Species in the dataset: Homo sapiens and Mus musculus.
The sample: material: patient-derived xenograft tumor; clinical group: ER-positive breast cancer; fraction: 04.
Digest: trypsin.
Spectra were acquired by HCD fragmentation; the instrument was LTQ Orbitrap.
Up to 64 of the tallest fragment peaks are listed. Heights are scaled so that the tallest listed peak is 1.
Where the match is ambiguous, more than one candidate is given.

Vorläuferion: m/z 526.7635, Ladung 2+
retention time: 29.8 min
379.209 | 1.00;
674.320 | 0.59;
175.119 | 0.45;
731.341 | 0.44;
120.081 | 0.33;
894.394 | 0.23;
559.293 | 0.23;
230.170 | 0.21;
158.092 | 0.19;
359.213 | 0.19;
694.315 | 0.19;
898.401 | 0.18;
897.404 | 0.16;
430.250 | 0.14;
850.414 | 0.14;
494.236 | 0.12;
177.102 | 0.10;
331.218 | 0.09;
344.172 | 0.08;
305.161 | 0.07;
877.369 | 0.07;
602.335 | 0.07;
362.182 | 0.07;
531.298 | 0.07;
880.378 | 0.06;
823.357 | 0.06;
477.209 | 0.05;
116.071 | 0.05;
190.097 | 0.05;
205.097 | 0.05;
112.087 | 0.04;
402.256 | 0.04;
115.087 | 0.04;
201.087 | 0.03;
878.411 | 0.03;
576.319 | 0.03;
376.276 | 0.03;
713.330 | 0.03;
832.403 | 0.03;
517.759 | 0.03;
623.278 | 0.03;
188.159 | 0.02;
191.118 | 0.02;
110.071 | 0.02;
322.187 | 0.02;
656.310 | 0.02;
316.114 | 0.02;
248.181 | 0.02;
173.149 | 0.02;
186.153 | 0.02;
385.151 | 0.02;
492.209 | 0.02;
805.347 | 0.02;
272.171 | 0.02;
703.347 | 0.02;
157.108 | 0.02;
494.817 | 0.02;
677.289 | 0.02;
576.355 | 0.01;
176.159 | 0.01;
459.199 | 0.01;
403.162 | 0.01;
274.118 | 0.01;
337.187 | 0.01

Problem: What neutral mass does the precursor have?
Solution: The value is 1051.512 Da, the product of (m/z − 1.00728) and 2.

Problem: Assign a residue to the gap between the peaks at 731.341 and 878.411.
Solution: Spacing 147.070 -> phenylalanine (F), residue mass 147.068.

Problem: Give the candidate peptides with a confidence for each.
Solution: (tmt)-EAEDGFR - almost certain

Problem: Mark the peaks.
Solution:
112.087: immonium R-NH3
120.081: immonium F
157.108: y1-H2O
158.092: y1-NH3
175.119: y1
177.102: internal GF-CO
201.087: internal AE
205.097: internal GF
230.170: tag ion
305.161: y2-NH3
316.114: internal AED
322.187: y2
331.218: a1
359.213: b1
362.182: y3-NH3
379.209: y3
402.256: a2
430.250: b2
477.209: y4-NH3
494.236: y4
517.759: precursor-H2O++
531.298: a3
559.293: b3
623.278: y5
656.310: b4-H2O
674.320: b4
677.289: y6-NH3
694.315: y6
703.347: a5
713.330: b5-H2O
731.341: b5
850.414: a6
878.411: b6

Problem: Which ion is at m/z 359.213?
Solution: m/z 359.213 is assigned as b1, that is, the first residue (E), charge 1+.

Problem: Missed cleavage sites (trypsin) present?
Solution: None were missed.